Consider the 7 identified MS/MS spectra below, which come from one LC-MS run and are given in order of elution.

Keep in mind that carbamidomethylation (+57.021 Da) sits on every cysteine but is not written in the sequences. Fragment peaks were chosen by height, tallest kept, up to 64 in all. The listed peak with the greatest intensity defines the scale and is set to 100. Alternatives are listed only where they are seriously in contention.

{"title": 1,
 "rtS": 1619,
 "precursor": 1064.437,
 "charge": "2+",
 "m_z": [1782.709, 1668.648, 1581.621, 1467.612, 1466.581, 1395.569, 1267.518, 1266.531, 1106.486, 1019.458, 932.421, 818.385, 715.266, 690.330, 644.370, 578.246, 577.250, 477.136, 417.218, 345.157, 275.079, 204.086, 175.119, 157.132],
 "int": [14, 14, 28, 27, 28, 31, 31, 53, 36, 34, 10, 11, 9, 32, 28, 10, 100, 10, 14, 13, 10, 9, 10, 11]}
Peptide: AICNSDAECSSNQICQNR isolated at M+1 (0.99)
Identified fragments: 157.132 is a2; 175.119 is y1; 275.079 is internal CN; 345.157 is b3; 417.218 is y3; 477.136 is internal CNSD; 577.250 is y4; 690.330 is y5; 715.266 is b7-NH3; 818.385 is y6; 932.421 is y7; 1019.458 is y8; 1106.486 is y9; 1266.531 is y10; 1395.569 is y11; 1466.581 is y12; 1581.621 is y13; 1668.648 is y14; 1782.709 is y15

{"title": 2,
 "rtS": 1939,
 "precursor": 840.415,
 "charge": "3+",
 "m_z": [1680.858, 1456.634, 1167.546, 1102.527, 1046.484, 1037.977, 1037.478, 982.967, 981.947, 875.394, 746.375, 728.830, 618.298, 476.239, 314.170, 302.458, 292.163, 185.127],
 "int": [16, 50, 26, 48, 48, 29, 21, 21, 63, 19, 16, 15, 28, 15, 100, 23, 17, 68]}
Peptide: LAELQSQYKPNNEQQQAAAEEK isolated at M+2 (0.85); else something unlisted (0.15)
Identified fragments: 185.127 is b2; 292.163 is internal YK; 314.170 is b3; 476.239 is y4; 618.298 is y6; 728.830 is y13++; 746.375 is y7; 981.947 is y17++; 1037.478 is y18-NH3++; 1037.977 is y18-NH3++ 13C; 1102.527 is y19++; 1456.634 is y13

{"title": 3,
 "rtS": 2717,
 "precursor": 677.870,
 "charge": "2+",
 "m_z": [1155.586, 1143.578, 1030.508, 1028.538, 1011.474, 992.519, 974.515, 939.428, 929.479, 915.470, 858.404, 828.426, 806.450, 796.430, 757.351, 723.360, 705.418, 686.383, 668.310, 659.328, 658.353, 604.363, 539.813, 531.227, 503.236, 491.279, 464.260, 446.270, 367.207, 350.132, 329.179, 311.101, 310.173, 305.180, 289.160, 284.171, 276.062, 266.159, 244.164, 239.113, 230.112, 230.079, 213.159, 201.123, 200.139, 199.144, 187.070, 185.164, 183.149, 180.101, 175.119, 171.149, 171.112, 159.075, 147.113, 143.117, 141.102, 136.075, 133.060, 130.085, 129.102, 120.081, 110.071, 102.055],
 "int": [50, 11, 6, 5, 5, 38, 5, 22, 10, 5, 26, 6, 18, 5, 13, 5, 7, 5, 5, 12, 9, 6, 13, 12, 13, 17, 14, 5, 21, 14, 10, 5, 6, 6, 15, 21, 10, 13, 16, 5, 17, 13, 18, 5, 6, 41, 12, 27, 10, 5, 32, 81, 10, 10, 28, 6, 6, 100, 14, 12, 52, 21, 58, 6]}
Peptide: VVYGETTLSVSAK isolated at M+1 (0.99)
Identified fragments: 102.055 is immonium E; 129.102 is y1-H2O; 130.085 is y1-NH3; 136.075 is immonium Y; 147.113 is y1; 171.149 is a2; 199.144 is b2; 200.139 is y2-H2O; 201.123 is y2-NH3; 305.180 is y3; 350.132 is internal YGE; 491.279 is y5; 604.363 is y6; 705.418 is y7; 806.450 is y8; 974.515 is y10-H2O; 992.519 is y10; 1155.586 is y11

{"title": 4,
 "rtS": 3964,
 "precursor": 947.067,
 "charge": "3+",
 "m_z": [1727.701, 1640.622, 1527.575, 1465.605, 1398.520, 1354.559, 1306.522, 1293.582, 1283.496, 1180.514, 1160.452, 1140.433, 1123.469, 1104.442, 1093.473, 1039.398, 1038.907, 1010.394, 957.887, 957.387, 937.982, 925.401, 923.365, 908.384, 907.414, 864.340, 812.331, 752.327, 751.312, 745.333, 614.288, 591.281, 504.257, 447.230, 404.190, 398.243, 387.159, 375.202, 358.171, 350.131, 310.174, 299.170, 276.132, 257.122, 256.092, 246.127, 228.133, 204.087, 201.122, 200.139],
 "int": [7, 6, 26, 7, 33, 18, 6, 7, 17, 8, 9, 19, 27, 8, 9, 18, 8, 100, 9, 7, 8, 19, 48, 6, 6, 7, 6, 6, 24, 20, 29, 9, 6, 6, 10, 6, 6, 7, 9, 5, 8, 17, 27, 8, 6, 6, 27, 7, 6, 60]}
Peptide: QVFQQMYGESLEDCISGDCSGHYK isolated at M+1 (0.99)
Identified fragments: 200.139 is a2; 201.122 is internal SL; 228.133 is b2; 257.122 is internal QQ; 276.132 is internal FQ; 310.174 is y2; 350.131 is internal YGE; 358.171 is b3-NH3; 375.202 is b3; 404.190 is internal FQQ; 447.230 is y3; 504.257 is y4; 591.281 is y5; 614.288 is b5-NH3; 745.333 is b6-NH3; 751.312 is y6; 812.331 is y14-NH3++; 864.340 is y15++; 907.414 is b7-H2O; 908.384 is b7-NH3; 923.365 is y8; 925.401 is b7; 957.387 is y17++; 957.887 is y17++ 13C; 1010.394 is y9; 1038.907 is y18++; 1093.473 is b9-H2O; 1104.442 is y19++; 1123.469 is y10; 1180.514 is b10-H2O; 1283.496 is y11; 1293.582 is b11-H2O; 1398.520 is y12; 1527.575 is y13; 1727.701 is y15

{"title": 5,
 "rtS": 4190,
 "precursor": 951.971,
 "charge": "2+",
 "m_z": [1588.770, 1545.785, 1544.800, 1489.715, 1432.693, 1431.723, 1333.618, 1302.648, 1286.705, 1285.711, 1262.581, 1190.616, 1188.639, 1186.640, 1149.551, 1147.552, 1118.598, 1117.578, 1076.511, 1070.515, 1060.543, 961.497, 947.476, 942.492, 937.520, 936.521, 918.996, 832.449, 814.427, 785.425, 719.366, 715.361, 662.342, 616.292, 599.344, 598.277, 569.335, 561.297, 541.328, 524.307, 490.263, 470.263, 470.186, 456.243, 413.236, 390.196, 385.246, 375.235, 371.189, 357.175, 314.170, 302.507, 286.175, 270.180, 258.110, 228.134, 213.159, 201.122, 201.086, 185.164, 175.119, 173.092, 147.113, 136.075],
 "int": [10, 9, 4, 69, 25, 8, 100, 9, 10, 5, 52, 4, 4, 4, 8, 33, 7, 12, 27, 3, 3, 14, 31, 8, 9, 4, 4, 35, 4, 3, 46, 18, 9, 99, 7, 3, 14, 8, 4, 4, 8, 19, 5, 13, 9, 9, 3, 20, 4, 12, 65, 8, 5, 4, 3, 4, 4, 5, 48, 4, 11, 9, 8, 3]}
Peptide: AEIVGVADAEDIGTADSLR isolated at M+1 (0.90)
Identified fragments: 173.092 is a2; 175.119 is y1; 185.164 is internal IV-CO; 201.086 is b2; 201.122 is internal SL; 213.159 is internal IV; 228.134 is internal GVA; 258.110 is internal ADA; 270.180 is internal IVG; 286.175 is a3; 314.170 is b3; 357.175 is internal VADA; 375.235 is y3; 385.246 is a4; 413.236 is b4; 470.263 is b5; 490.263 is y4; 561.297 is y5; 569.335 is b6; 662.342 is y6; 719.366 is y7; 814.427 is y8-H2O; 832.449 is y8; 947.476 is y9; 1070.515 is b11; 1076.511 is y10; 1147.552 is y11; 1262.581 is y12; 1333.618 is y13; 1432.693 is y14; 1489.715 is y15; 1588.770 is y16

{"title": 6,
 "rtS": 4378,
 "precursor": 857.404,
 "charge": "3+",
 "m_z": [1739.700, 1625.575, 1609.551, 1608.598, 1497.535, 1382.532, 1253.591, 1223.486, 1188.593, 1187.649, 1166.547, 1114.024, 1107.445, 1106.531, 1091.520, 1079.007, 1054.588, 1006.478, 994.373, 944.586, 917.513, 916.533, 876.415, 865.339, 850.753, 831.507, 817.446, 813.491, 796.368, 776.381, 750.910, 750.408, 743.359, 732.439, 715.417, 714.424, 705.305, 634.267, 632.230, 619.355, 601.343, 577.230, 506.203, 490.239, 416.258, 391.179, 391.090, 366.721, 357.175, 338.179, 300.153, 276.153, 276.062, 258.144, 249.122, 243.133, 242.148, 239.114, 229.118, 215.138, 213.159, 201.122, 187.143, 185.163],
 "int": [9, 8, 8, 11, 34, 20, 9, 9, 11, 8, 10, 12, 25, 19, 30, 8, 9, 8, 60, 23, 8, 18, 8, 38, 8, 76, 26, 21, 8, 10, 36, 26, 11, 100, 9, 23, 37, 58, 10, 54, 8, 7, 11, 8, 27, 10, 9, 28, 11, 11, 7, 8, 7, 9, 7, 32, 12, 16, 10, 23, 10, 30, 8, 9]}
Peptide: HTVPALLVLQDCDIECAGADDEK isolated at M+1 (0.99)
Identified fragments: 185.163 is internal LV-CO; 201.122 is internal TV; 213.159 is internal LV; 215.138 is internal IE-CO; 229.118 is internal DI; 239.114 is b2; 242.148 is internal LQ; 243.133 is internal IE; 258.144 is y2-H2O; 276.062 is internal DC; 276.153 is y2; 338.179 is b3; 357.175 is internal LQD; 366.721 is b7++; 391.090 is internal DCD; 391.179 is y3; 416.258 is b8++; 506.203 is y4; 601.343 is b6-H2O; 619.355 is b6; 634.267 is y6; 705.305 is y7; 714.424 is b7-H2O; 732.439 is b7; 813.491 is b8-H2O; 831.507 is b8; 865.339 is y8; 944.586 is b9; 994.373 is y9; 1107.445 is y10; 1187.649 is b11; 1382.532 is y12; 1497.535 is y13; 1608.598 is y14-NH3; 1625.575 is y14

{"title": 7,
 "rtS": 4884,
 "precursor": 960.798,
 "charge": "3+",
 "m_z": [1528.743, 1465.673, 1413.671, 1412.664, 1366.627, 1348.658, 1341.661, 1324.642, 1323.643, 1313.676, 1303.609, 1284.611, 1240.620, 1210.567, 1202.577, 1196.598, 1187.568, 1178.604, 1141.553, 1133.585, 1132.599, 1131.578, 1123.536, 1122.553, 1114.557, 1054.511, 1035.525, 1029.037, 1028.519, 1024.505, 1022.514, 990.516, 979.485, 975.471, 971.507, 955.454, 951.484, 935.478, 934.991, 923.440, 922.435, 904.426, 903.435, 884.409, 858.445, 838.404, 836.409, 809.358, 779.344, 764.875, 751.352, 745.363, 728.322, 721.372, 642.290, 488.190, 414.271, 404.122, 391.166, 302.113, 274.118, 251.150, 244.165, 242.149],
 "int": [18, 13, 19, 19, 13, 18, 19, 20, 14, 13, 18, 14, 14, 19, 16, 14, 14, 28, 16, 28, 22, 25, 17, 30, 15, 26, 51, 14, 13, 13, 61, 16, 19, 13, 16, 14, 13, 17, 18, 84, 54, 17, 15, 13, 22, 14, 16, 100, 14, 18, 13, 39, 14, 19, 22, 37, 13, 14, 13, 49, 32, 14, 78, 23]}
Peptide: HIFEDPTTLSSICENVIIPNM[+15.9949]EFR isolated at M+2 (0.85); else HIFEDPTTLSSICEN[+0.9840]VIIPNM[+15.9949]EFR isolated at M+1 (0.05)
Deamidation and a 13C precursor both add about 1 Da.
Identified fragments (top candidate): 251.150 is b2; 404.122 is internal CEN; 642.290 is b5; 745.363 is y6-CH4SO; 751.352 is b13++; 809.358 is y6; 858.445 is y7-CH4SO; 904.426 is y7-H2O; 922.435 is y7; 923.440 is y7 13C; 1035.525 is y8; 1054.511 is b9; 1123.536 is b10-H2O; 1141.553 is b10; 1210.567 is b11-H2O; 1313.676 is a12; 1323.643 is b12-H2O; 1324.642 is b12-H2O 13C; 1341.661 is b12

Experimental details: In terms of species, the sample is from Nasonia vitripennis. Tissues crushed in liquid nitrogen, lysed in PBS with 0.1% SDS and protease inhibitors; 15 µg short-run SDS-PAGE, single band in-gel reduced, alkylated, trypsin-digested; label-free nanoLC-MS/MS on Q Exactive HF. Protein cleavage by trypsin. The data come from Q Exactive HF.